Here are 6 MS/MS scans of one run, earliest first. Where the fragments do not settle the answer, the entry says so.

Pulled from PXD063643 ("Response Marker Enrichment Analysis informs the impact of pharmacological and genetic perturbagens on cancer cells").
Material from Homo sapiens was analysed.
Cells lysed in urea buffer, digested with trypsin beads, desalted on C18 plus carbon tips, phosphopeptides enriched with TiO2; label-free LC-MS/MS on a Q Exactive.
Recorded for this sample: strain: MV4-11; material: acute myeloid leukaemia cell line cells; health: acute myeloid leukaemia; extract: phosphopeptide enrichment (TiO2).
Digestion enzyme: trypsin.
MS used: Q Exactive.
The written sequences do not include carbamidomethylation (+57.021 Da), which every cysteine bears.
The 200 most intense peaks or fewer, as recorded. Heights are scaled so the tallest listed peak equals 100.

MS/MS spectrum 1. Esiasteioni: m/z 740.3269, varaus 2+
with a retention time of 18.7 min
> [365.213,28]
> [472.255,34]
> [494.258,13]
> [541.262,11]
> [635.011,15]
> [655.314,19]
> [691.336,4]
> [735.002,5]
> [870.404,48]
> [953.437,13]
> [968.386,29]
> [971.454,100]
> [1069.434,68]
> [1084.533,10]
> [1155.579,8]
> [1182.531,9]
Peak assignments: 472.26 y4; 968.39 y8; 1069.43 y9; 1182.53 y10; 655.31 y6-H3PO4; 870.40 y8-H3PO4; 971.45 y9-H3PO4; 1084.53 y10-H3PO4; 1155.58 y11-H3PO4; 494.26 b5-H2O; 691.34 precursor-H3PO4^2
Proposed peptide: EPAITSQNS(+79.97)PEAR
Probability correct: 99%
PTMs: phosphorylation on S9; Calculated monoisotopic mass: 1478.6403 Da; Intensity explained: 83%; From protein: Transcription elongation factor A protein 1 (TCEA1, P23193); Residues: 92-104

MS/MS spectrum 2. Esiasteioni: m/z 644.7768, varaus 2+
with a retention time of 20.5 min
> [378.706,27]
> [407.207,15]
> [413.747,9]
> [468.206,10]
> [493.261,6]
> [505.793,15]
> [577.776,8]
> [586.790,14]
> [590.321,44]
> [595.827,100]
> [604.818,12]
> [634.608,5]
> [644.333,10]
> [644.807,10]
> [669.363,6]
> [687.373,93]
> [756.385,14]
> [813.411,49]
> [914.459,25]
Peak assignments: 493.26 y5; 590.32 y6; 687.37 y7; 669.36 y7-H2O; 756.39 y8-H3PO4; 813.41 y9-H3PO4; 407.21 y9-H3PO4^2; 914.46 y10-H3PO4
Proposed peptide: EFTGS(+79.97)PPSSATK
Probability correct: 99%
PTMs: phosphorylation on S5; Calculated monoisotopic mass: 1287.5384 Da; Intensity explained: 53%; From protein: TBC1 domain family member 5 (TBC1D5, Q92609); Residues: 550-561

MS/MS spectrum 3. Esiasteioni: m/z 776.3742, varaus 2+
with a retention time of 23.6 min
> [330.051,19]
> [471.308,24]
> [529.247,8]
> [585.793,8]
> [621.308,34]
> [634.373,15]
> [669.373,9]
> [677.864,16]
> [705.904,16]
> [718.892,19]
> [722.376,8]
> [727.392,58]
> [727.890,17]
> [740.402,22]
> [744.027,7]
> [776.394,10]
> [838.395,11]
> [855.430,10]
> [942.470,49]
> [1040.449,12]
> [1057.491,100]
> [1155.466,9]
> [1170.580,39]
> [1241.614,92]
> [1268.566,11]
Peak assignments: 471.31 y4; 838.40 y7; 1040.45 y9; 1155.47 y10; 1268.57 y11; 669.37 y6-H3PO4; 740.40 y7-H3PO4; 855.43 y8-H3PO4; 942.47 y9-H3PO4; 1057.49 y10-H3PO4; 529.25 y10-H3PO4^2; 1170.58 y11-H3PO4; 585.79 y11-H3PO4^2; 1241.61 y12-H3PO4; 621.31 y12-H3PO4^2; 677.86 y13-H3PO4^2; 727.39 precursor-H3PO4^2; 727.89 precursor-H3PO4^2 M+1
Proposed peptide: VIAIDSDAES(+79.97)PAKR
Probability correct: 99%
PTMs: phosphorylation on S10; Calculated monoisotopic mass: 1550.7342 Da; Intensity explained: 85%; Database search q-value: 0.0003; From protein: Retinoblastoma-like protein 1 (RBL1, P28749); Residues: 1032-1045

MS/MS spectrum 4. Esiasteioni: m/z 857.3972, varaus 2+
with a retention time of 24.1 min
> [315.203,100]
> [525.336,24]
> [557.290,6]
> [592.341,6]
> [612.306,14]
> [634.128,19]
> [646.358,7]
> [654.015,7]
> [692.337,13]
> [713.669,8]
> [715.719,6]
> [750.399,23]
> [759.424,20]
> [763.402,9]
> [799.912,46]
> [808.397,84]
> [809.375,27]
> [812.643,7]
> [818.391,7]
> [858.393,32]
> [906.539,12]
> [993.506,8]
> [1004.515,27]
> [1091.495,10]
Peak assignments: 315.20 y3; 525.34 y5; 692.34 y6; 1004.52 y9; 906.54 y9-H3PO4; 612.31 b6-H3PO4; 1091.50 b10-H3PO4; 808.40 precursor-H3PO4^2
Proposed peptide: TLNAET(+79.97)PKSS(+79.97)PLPAK
Probability correct: 60%
Lower-ranked matches: T(+79.97)LNAETPKSS(+79.97)PLPAK 20%

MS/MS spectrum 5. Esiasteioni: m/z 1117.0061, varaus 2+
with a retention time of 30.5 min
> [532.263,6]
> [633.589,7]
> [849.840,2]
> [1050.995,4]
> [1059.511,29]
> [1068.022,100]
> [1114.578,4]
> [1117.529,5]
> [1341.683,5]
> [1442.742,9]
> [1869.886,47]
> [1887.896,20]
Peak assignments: 532.26 y4; 1114.58 y9; 1341.68 y11; 1442.74 y12; 1869.89 y16-H3PO4; 1068.02 precursor-H3PO4^2
Proposed peptide: HKS(+79.97)DNETNLQQQVVWGNR
Probability correct: 85%
Lower-ranked matches: HKSDNET(+79.97)NLQQQVVWGNR 5%
PTMs: phosphorylation on S3; Calculated monoisotopic mass: 2232.0073 Da; Intensity explained: 72%; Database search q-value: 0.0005; From protein: C-myc promoter-binding protein (DENND4A, Q7Z401); Residues: 1013-1030

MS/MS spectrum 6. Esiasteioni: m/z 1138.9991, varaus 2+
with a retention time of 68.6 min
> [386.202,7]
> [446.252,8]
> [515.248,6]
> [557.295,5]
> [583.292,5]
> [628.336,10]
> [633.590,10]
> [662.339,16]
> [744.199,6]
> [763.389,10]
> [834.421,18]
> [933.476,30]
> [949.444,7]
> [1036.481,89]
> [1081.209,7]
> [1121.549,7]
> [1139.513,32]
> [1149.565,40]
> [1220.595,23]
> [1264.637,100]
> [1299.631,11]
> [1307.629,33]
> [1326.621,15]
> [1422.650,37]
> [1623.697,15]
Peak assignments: 662.34 y6; 763.39 y7; 834.42 y8; 949.44 y9; 1036.48 y10; 1149.57 y11; 1220.60 y12; 1307.63 y13; 1422.65 y14; 557.30 b5
Proposed peptide: IISENS(+79.97)MDSAISDATSELEGK
Probability correct: 50%
Lower-ranked matches: IIS(+79.97)ENSMDSAISDATSELEGK 50%
From protein: Histone-lysine N-methyltransferase SETD2 (SETD2, Q9BYW2); Residues: 1883-1903